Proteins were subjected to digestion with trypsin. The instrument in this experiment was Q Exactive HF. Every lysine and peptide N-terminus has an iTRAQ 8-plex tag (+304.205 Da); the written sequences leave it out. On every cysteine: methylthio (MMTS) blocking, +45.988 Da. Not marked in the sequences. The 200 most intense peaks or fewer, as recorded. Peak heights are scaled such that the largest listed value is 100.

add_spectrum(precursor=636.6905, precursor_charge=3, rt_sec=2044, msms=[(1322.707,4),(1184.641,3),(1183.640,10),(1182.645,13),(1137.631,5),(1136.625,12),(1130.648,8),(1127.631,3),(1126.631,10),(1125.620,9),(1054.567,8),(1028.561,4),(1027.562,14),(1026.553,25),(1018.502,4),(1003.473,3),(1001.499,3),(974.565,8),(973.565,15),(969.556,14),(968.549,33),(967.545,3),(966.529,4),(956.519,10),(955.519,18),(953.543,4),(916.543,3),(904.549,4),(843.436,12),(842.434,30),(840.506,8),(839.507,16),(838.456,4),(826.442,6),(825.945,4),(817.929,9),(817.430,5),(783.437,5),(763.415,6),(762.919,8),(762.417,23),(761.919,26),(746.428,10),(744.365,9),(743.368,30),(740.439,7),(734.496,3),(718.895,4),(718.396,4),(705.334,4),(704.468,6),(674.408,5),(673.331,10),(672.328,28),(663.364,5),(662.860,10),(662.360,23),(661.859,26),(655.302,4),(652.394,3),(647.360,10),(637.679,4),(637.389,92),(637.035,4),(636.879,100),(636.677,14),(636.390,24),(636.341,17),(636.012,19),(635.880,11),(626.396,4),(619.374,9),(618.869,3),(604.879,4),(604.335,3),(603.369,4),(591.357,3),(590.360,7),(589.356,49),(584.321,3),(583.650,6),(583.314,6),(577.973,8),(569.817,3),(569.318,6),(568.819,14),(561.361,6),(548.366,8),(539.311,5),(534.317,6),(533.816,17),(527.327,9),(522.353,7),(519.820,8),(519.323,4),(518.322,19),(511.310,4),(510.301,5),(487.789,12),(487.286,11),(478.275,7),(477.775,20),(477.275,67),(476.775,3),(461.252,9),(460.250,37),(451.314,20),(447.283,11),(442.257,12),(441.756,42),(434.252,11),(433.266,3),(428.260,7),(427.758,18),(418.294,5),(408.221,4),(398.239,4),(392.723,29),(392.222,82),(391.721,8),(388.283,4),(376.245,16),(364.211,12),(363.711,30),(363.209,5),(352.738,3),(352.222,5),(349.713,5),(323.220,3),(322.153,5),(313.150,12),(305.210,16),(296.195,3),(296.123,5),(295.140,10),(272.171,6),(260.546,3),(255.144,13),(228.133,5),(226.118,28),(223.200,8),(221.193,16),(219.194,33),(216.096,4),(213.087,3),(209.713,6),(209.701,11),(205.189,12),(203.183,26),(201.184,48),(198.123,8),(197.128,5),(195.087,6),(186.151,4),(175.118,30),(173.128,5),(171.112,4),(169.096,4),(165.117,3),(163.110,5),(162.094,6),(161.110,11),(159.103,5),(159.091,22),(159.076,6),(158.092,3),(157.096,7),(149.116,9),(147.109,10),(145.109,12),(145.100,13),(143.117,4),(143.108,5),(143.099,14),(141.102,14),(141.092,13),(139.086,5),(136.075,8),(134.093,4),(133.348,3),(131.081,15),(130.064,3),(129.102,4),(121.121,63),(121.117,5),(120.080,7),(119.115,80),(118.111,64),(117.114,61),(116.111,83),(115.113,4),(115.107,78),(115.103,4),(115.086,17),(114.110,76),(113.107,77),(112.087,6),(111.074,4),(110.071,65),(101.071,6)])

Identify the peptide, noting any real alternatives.
AAAAHGVALVAPDTSPR, probability 99%

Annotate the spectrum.
175.118 (y1), 272.171 (y2), 460.250 (y4), 672.328 (y6), 743.368 (y7), 842.434 (y8), 955.519 (y9), 1026.553 (y10), 1125.620 (y11), 1182.645 (y12), 376.245 (b1), 447.283 (b2), 518.322 (b3), 589.356 (b4), 363.711 (b5^2+), 783.437 (b6), 392.222 (b6^2+), 441.756 (b7^2+), 953.543 (b8), 477.275 (b8^2+), 533.816 (b9^2+), 618.869 (b11^2+), 158.092 (y1-NH3), 255.144 (y2-NH3), 655.302 (y6-NH3), 583.314 (y12-NH3^2+), 561.361 (a4), 129.102 (internal GV-CO), 141.102 (internal AP-CO), 143.117 (internal VA-CO), 157.096 (internal GV), 169.096 (internal AP), 171.112 (internal VA), 195.087 (internal HG), 213.087 (internal PD), 228.133 (internal GVA), 110.071 (H immonium), 112.087 (R-NH3 immonium), 305.210 (intact tag), 113.107 (reporter), 114.110 (reporter), 115.103 (reporter), 115.107 (reporter), 115.113 (reporter), 116.111 (reporter), 117.114 (reporter), 118.111 (reporter), 119.115 (reporter), 121.117 (reporter), 121.121 (reporter), 111.074 (H immonium M+1), 364.211 (b5^2+ M+1), 392.723 (b6^2+ M+1), 442.257 (b7^2+ M+1), 461.252 (y4 M+1), 477.775 (b8^2+ M+1), 478.275 (b8^2+ M+2), 519.323 (b3 M+1), 534.317 (b9^2+ M+1), 590.360 (b4 M+1), 673.331 (y6 M+1), 744.365 (y7 M+1), 843.436 (y8 M+1), 956.519 (y9 M+1), 1027.562 (y10 M+1), 1028.561 (y10 M+2), 1126.631 (y11 M+1), 1127.631 (y11 M+2), 1183.640 (y12 M+1), 1184.641 (y12 M+2)